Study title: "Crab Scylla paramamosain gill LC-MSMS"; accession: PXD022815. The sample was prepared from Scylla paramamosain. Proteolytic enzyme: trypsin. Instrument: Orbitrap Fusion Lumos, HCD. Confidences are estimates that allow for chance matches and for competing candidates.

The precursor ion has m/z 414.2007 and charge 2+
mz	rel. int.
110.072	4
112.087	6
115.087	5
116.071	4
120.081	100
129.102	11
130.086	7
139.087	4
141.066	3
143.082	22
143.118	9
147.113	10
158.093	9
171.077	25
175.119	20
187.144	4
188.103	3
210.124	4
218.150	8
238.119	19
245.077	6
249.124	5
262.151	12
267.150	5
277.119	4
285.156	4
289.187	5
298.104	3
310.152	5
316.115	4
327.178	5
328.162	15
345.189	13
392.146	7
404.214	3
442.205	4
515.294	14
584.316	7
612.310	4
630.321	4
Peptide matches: {"FFEDAAK": "95%"}
Mods: none
Elemental formula: C39H54N8O12
Error: +0.9 ppm
Bonds covered: 4 of 6
From protein: Calponin-homology (CH) domain-containing protein (O3P69_019218, A0AAW0SWZ8)
Position in protein: 1362-1368
Taxon: Scylla paramamosain
Neutral mass: 826.387 Da
Ion assignments:
* 120.081 = immonium F
* 129.102 = y1-H2O
* 147.113 = y1
* 218.150 = y2
* 392.146 = internal FED
* 130.086 = y1-NH3
* 289.187 = y3
* 267.150 = a2
* 316.115 = internal EDA
* 298.104 = internal EDA-H2O
* 404.214 = y4